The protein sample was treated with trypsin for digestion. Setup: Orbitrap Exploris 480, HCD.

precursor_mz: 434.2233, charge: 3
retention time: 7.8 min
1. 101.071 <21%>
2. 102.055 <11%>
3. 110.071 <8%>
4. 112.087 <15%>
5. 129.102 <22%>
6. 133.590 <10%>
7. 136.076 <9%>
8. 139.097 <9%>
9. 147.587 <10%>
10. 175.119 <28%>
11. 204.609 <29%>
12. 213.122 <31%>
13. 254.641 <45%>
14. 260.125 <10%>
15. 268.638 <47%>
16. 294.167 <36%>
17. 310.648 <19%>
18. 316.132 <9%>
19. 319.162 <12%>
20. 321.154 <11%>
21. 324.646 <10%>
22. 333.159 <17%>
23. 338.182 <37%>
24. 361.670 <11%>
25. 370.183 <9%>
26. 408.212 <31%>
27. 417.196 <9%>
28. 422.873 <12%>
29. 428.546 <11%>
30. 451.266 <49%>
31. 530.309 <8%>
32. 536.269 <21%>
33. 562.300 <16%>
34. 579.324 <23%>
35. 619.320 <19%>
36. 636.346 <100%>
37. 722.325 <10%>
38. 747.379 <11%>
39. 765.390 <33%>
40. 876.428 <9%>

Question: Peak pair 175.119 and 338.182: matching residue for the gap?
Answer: Observed 163.063, residue mass 163.063, matched to tyrosine (Y).

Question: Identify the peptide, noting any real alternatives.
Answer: {"RHNQEGQLYR": 0.99}

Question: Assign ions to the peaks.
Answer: {"imm. Q": 101.071, "imm. E": 102.055, "imm. H": 110.071, "imm. R-NH3": 112.087, "imm. Y": 136.076, "b2++": 147.587, "y1+": 175.119, "b3++": 204.609, "b4-NH3++": 260.125, "b4++": 268.638, "b2+": 294.167, "y2-NH3+": 321.154, "b5-NH3++": 324.646, "b5++": 333.159, "y2+": 338.182, "b6++": 361.670, "b3+": 408.212, "prec-NH3+++": 428.546, "y3+": 451.266, "b4+": 536.269, "y4-NH3+": 562.300, "y4+": 579.324, "y5-NH3+": 619.320, "y5+": 636.346, "b6+": 722.325, "y6-H2O+": 747.379, "y6+": 765.390, "y7-NH3+": 876.428}

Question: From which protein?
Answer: Hyalurononglucosaminidase (Amuc_0052, B2ULA9), residues 544 to 553.

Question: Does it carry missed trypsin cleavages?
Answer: 1 missed: after R1.